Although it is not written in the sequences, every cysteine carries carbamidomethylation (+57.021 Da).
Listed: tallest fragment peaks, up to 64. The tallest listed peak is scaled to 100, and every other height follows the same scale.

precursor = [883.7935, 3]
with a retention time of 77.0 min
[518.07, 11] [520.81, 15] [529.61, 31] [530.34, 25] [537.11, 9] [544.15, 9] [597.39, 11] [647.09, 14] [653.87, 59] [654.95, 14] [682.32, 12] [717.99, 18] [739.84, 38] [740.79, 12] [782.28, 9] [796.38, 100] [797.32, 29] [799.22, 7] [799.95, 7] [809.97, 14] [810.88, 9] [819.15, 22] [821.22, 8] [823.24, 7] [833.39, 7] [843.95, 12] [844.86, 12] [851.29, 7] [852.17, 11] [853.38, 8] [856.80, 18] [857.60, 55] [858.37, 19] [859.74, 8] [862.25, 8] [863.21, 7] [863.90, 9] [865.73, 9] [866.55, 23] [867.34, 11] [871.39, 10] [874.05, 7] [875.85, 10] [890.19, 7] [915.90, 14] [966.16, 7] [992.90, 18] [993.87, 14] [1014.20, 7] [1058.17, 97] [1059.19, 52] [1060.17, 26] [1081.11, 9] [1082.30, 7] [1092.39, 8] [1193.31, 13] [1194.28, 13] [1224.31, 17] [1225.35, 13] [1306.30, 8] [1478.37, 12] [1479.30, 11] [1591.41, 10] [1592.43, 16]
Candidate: IPIVNPSTEEIIGDIPAATAEDVER
Reliability: high
PTMs: none; Formula: C115H189N29O42; Error: +1.6 ppm; Observed mass: 2648.359 Da
Interpreted peaks: 518.07 -> y4 | 529.61 -> y10(2+) | 537.11 -> b5 | 647.09 -> y5 | 653.87 -> b12(2+) | 682.32 -> b13(2+) | 717.99 -> y6 | 739.84 -> b14(2+) | 796.38 -> b15(2+) | 819.15 -> y7 | 871.39 -> b17-H2O(2+) | 890.19 -> y8 | 915.90 -> b18(2+) | 966.16 -> b19(2+) | 992.90 -> b20-H2O(2+) | 1058.17 -> y10 | 1059.19 -> y10 M+1 | 1193.31 -> b11 | 1306.30 -> b12 | 1478.37 -> b14 | 1479.30 -> b14 M+1

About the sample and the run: Protease for the digest: trypsin. Acquired with CID fragmentation. Low-resolution MS/MS; allow 0.5 m/z on fragment masses.